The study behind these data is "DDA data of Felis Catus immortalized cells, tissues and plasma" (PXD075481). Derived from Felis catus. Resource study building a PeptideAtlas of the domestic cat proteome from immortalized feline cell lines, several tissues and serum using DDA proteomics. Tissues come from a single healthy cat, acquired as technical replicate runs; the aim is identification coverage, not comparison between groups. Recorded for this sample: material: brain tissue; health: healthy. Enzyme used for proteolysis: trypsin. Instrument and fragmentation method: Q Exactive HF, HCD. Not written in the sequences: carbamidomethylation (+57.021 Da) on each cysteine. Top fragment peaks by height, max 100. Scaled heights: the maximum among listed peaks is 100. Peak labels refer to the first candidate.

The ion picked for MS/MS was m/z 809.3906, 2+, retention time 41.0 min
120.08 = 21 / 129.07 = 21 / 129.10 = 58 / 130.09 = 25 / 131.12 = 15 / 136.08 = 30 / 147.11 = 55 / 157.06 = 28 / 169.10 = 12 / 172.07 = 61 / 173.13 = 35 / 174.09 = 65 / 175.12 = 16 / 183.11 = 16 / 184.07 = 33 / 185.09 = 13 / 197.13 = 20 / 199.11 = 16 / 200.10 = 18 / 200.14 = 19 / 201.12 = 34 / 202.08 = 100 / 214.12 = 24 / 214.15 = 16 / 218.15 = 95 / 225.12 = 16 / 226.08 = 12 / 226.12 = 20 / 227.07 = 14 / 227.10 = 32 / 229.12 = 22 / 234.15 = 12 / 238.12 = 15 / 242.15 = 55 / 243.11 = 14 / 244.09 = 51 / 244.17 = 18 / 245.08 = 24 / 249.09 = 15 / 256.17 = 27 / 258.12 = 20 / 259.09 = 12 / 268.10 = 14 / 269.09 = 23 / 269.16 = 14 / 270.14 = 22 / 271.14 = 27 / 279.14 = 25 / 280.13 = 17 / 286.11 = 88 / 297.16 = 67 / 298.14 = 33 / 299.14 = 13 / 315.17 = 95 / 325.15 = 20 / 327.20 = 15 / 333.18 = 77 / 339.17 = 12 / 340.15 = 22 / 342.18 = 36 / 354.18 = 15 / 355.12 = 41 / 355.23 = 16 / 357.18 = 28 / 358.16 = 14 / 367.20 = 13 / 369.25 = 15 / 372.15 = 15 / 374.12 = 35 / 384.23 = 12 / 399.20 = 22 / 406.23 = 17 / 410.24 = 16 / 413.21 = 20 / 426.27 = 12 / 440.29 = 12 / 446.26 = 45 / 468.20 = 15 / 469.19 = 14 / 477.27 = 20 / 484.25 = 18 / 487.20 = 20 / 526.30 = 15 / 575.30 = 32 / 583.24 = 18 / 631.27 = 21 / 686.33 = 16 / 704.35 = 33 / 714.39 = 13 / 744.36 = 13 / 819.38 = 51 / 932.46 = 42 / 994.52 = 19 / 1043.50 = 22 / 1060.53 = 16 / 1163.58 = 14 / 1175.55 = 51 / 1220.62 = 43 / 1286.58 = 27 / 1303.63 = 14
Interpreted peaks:
147.11,y1 +K
218.15,y2 +A
333.18,y3 +D
446.26,y4 +I
575.30,y5 +E
704.35,y6 +E
819.38,y7 +D
932.46,y8 +L
1060.53,y9 +Q
1175.55,y10 +D
202.08,b2 +NS
315.17,b3 +L
129.10,y1-H2O
130.09,y1-NH3
200.14,y2-H2O
201.12,y2-NH3
686.33,y6-H2O
1043.50,y9-NH3
1286.58,y11-NH3
184.07,b2-H2O
297.16,b3-H2O
298.14,b3-NH3
174.09,a2
340.15,internal LDE-H2O
357.18,internal LQD
358.16,internal LDE
374.12,internal DEE
487.20,internal LDEE
Sequences that fit: {"NSLQDQLDEEIDAK": "99%"}
Modifications: none; Molecular formula: C66H108N18O29; Bond coverage: 12 of 13; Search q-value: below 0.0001; Taxon: Felis catus; Measured neutral mass: 1616.767 Da
Likely co-fragmented peptide: NGNLPEFGEAIATASK/2 at m/z 809.91, with b2 172.07, y2 234.15, b3 286.11, b4 399.20, y4 406.23, y5 477.27, y10 994.52, y12 1220.62